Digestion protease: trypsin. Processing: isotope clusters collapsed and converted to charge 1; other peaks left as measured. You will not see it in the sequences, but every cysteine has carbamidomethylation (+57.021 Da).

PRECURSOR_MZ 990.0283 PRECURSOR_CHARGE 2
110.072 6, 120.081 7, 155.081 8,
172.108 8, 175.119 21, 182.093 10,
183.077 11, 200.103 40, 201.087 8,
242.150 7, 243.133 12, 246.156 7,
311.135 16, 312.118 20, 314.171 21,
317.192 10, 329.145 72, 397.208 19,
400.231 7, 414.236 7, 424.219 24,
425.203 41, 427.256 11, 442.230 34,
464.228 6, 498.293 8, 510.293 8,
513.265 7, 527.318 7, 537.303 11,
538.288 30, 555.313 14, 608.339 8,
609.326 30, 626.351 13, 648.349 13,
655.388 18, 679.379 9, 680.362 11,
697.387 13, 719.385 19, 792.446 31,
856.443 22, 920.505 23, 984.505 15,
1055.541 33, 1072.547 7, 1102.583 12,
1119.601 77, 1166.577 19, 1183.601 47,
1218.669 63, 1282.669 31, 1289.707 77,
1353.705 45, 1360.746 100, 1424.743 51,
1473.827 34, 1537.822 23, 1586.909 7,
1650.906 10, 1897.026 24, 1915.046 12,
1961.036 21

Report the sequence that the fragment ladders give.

From precursor m/z 990.0283 and charge 2+, the neutral mass comes to 1978.042 Da.

From a start of water plus a proton (19.018), the y ions read from the C-terminal end:
y1 175.119: +156.101 = R
y2 246.156: +71.037 = A
y3 317.192: +71.036 = A
y4 464.228: +147.036 = M(+15.99)
y6 648.349: +184.121 = possibly A + L/I
y7 719.385: +71.036 = A
y8 856.443: +137.058 = H
y9 984.505: +128.062 = Q
y10 1055.541: +71.036 = A
y11 1183.601: +128.060 = Q
y12 1282.669: +99.068 = V
y13 1353.705: +71.036 = A
y14 1424.743: +71.038 = A
y15 1537.822: +113.079 = L/I
y16 1650.906: +113.084 = L/I
MH+ - last y ion: 328.14 = a gap (residues unknown)

We read the b series from the N-terminus, starting from a proton (1.007):
b2 200.103: +199.096 = possibly A + Q
b3 329.145: +129.042 = E
b4 442.230: +113.085 = L/I
b5 555.313: +113.083 = L/I
b6 626.351: +71.038 = A
b7 697.387: +71.036 = A

So far the sequence reads [199.096 Da]ELLAAVQAQHA[184.121 Da]M[Oxidation]AAR, with masses in place of the unread parts. L is written for L/I.

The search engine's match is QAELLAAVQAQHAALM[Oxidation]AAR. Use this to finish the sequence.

QA weighs 199.096, for the gap of 199.096.
AL weighs 184.121, for the gap of 184.121.
The whole peptide comes to 1978.042 Da, against 1978.042 measured.

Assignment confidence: very high, 99%
Annotated peaks: {"imm H": 110.072, "a2": 172.108, "y1": 175.119, "b2-H2O": 182.093, "b2-NH3": 183.077, "b2": 200.103, "int AE": 201.087, "int AAV": 242.150, "int EL": 243.133, "y2": 246.156, "b3-H2O": 311.135, "b3-NH3": 312.118, "int AEL": 314.171, "y3": 317.192, "b3": 329.145, "y4-CH4SO": 400.231, "a4": 414.236, "b4-H2O": 424.219, "b4-NH3": 425.203, "int AELL": 427.256, "b4": 442.230, "y4": 464.228, "a5": 527.318, "b5-H2O": 537.303, "b5-NH3": 538.288, "b5": 555.313, "b6-H2O": 608.339, "b6-NH3": 609.326, "b6": 626.351, "y6": 648.349, "y7-CH4SO": 655.388, "b7-H2O": 679.379, "b7-NH3": 680.362, "b7": 697.387, "y7": 719.385, "y8-CH4SO": 792.446, "y8": 856.443, "y9-CH4SO": 920.505, "y9": 984.505, "y10": 1055.541, "y11-CH4SO": 1119.601, "y11-NH3": 1166.577, "y11": 1183.601, "y12-CH4SO": 1218.669, "y12": 1282.669, "y13-CH4SO": 1289.707, "y13": 1353.705, "y14-CH4SO": 1360.746, "y14": 1424.743, "y15-CH4SO": 1473.827, "y15": 1537.822, "y16-CH4SO": 1586.909, "y16": 1650.906}